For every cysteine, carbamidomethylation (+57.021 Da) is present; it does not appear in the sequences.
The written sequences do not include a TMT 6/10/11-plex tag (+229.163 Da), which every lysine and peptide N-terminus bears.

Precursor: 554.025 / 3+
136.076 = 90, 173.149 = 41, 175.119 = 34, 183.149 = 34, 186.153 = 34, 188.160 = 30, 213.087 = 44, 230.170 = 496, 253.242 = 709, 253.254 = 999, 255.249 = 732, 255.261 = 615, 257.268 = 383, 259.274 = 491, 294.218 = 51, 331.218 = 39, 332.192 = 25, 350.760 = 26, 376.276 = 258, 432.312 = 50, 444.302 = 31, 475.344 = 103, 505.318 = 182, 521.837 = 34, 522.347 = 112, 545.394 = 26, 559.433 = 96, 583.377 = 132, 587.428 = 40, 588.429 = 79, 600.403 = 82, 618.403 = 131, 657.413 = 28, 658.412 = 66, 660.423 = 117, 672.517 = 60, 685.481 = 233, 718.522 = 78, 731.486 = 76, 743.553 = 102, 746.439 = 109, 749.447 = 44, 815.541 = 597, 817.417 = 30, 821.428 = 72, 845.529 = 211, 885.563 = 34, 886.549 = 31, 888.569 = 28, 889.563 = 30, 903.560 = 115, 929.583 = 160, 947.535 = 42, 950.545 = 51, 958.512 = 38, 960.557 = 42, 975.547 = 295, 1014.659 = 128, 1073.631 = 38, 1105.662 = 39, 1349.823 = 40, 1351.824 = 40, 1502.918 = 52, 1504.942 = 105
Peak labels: b3 = 815.541 | tag ion = 230.170 | y1 = 376.276 | y5 = 845.529 | y2 = 505.318 | b4 = 929.583 | y3 = 618.403 | a1 = 559.433 | y4 = 731.486 | a2 = 672.517 | b1++ = 294.218 | y6 = 960.557 | b1 = 587.428 | b5++ = 521.837 | b2++ = 350.760
Proposed sequence: KLDNLIEK
Confidence: very high
Other contenders: none found
Modified residues: only the fixed ones
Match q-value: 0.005
From protein: Synaptobrevin homolog YKT6 (MGAL_10B088148, A0A8B6HCS6)
Location: 167-174
Taxon: Mytilus galloprovincialis
Neutral mass: 1659.053 Da
Order not fixed by the main ion series: none

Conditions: Organism of origin: Mytilus galloprovincialis. The sample: material: oocytes; multiplexed conditions: seawater control, DMSO 1.5 M, ethylene glycol 1.5 M, each cryoprotectant with flash freezing or monitored slow freezing; fraction: 6. For digestion, trypsin was used. Instrument | LTQ Orbitrap Elite.